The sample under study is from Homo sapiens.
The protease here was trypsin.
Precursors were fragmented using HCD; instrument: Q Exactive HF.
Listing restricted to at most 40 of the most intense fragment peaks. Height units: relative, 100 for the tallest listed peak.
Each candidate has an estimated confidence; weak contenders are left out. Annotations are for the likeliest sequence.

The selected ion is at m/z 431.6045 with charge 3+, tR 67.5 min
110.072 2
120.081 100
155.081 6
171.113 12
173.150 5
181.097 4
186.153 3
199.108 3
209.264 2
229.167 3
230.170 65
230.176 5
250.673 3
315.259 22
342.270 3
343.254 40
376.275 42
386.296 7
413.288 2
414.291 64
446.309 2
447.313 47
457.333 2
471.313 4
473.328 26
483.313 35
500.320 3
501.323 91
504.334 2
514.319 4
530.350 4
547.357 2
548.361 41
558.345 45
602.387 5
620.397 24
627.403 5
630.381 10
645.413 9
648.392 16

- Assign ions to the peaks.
  y1 +K(tmt) at 376.28; y2 +A at 447.31; y3 +T at 548.36; y4 +P at 645.41; b1 +(tmt)-I at 343.25; b2 +A at 414.29; b3 +S at 501.32; b4 +F at 648.39; y3-H2O at 530.35; y4-H2O at 627.40; b3-H2O at 483.31; b4-H2O at 630.38; a1 at 315.26; a2 at 386.30; a3 at 473.33; a4 at 620.40; PT-CO internal at 171.11; PT-H2O internal at 181.10; PT internal at 199.11; immonium F at 120.08; tag ion at 230.17

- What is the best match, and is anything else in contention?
  (tmt)-IASFPTAK(tmt)
Assignment confidence: 99%
Other contenders: none

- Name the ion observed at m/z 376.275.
  At m/z 376.275: y1, corresponding to the last residue (K), charge 1+.